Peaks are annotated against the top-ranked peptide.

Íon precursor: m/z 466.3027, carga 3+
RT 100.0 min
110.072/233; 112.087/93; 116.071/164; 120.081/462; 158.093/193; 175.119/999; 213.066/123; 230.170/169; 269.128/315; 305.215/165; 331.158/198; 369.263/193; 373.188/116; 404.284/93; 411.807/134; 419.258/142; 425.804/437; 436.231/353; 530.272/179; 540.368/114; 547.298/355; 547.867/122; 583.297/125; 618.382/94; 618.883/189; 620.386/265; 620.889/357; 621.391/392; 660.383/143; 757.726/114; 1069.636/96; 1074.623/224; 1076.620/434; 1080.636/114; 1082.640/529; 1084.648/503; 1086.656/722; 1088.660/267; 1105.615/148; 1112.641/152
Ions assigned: -
Likeliest peptide: not identified
Observed mass: 1395.886 Da

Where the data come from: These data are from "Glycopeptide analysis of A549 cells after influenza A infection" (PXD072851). Host proteins cross-linked to influenza A haemagglutinin were knocked down by siRNA in A549 cells, and the effect on the host proteome and on haemagglutinin glycosylation after infection was measured. Full proteome and glycopeptide-enriched samples were TMT-labelled, pooled and pre-fractionated before LC-MS/MS; these runs are full-proteome fractions of one TMT set. Experimental condition: organism: Homo sapiens; influenza A virus; strain: A549; material: cells; fraction: F14. The protein sample was treated with trypsin for digestion. The data were collected using HCD fragmentation.